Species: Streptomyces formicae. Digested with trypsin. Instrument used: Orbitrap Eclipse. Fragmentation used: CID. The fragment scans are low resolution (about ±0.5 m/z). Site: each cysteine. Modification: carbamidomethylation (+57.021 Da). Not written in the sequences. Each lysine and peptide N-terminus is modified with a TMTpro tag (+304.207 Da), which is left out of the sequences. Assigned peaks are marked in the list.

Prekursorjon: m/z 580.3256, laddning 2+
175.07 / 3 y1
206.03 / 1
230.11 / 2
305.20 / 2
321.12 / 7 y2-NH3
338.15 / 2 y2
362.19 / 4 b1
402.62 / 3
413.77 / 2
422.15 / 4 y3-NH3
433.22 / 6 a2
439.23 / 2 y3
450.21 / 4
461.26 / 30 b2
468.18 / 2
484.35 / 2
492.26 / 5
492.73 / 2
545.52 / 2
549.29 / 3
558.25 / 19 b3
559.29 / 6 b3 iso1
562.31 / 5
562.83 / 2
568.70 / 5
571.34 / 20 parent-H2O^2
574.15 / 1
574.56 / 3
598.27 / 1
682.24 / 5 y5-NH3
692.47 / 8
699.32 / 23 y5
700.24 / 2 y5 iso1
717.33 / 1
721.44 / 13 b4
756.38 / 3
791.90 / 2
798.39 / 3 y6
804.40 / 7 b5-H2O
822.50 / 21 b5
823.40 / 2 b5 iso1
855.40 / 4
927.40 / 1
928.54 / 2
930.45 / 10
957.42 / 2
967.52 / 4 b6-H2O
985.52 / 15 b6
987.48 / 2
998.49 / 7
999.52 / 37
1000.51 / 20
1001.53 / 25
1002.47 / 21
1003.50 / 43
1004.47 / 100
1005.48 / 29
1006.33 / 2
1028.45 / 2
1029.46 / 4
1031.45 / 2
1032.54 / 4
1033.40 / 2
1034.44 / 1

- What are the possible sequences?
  {"GVPYTYR": "99%"}

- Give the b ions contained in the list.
  b1, b2, b3, b4, b5 and b6.

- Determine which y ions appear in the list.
  y1, y2, y3, y5 and y6.